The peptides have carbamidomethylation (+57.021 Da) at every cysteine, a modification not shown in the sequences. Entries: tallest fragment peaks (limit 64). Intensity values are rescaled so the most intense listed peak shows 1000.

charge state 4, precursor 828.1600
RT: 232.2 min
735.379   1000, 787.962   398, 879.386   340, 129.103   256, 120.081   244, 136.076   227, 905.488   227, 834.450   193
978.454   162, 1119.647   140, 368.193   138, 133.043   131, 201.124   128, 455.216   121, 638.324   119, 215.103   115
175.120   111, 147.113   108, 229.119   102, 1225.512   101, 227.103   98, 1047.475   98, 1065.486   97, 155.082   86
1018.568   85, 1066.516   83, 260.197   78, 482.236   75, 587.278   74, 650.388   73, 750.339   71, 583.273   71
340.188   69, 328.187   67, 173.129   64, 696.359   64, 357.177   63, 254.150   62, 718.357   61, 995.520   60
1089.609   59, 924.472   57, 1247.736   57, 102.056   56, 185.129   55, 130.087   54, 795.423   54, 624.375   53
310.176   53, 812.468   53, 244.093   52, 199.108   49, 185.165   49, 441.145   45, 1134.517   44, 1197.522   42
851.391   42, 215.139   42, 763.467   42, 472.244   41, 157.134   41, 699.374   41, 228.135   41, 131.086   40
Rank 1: SLRDDYEVSCPELDQLVEAALAVPGVYGSR at M+1
How sure: 0.90
Elemental formula: C143H226N38O50S; From protein: Galactokinase (GALK1, P51570); Residues: 313-342; Precursor neutral mass: 3308.611 Da (M+1 peak)
Peaks accounted for:
735.379   1000 = y7, 787.962   398 = ?, 879.386   340 = b7, 129.103   256 = ?, 120.081   244 = ?, 136.076   227 = imm. Y, 905.488   227 = y9, 834.450   193 = y8
978.454   162 = b8, 1119.647   140 = ?, 368.193   138 = y7²⁺, 133.043   131 = imm. C(cam), 201.124   128 = b2, 455.216   121 = PELD internal, 638.324   119 = y6, 215.103   115 = ?
175.120   111 = y1, 147.113   108 = ?, 229.119   102 = EV internal, 1225.512   101 = b10, 227.103   98 = PE internal, 1047.475   98 = b9-H2O, 1065.486   97 = b9, 155.082   86 = PG internal
1018.568   85 = y10, 1066.516   83 = ?, 260.197   78 = ?, 482.236   75 = y4, 587.278   74 = b5, 650.388   73 = ?, 750.339   71 = b6, 583.273   71 = PELDQ internal
340.188   69 = PEL internal, 328.187   67 = ?, 173.129   64 = a2, 696.359   64 = PELDQL internal, 357.177   63 = LDQ internal, 254.150   62 = VPG internal, 718.357   61 = y7-NH3, 995.520   60 = ?
1089.609   59 = y11, 924.472   57 = ?, 1247.736   57 = ?, 102.056   56 = imm. E, 185.129   55 = AL internal, 130.087   54 = ?, 795.423   54 = ?, 624.375   53 = ?
310.176   53 = ?, 812.468   53 = ?, 244.093   52 = DQ internal, 199.108   49 = PE-CO internal, 185.165   49 = ?, 441.145   45 = ?, 1134.517   44 = ?, 1197.522   42 = a10
851.391   42 = a7, 215.139   42 = ?, 763.467   42 = ?, 472.244   41 = ?, 157.134   41 = AL-CO internal, 699.374   41 = ?, 228.135   41 = ?, 131.086   40 = ?

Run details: Source species: Homo sapiens. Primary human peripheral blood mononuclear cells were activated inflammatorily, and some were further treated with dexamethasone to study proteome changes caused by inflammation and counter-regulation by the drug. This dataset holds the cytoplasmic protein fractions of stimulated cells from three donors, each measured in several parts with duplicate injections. Recorded for this sample: material: peripheral blood mononuclear cells; treatment: inflammatory stimulation; extract: cytoplasmic protein fraction; method: Q Exactive, shotgun LC-MS/MS. Proteins were cut into peptides with trypsin. These are HCD spectra.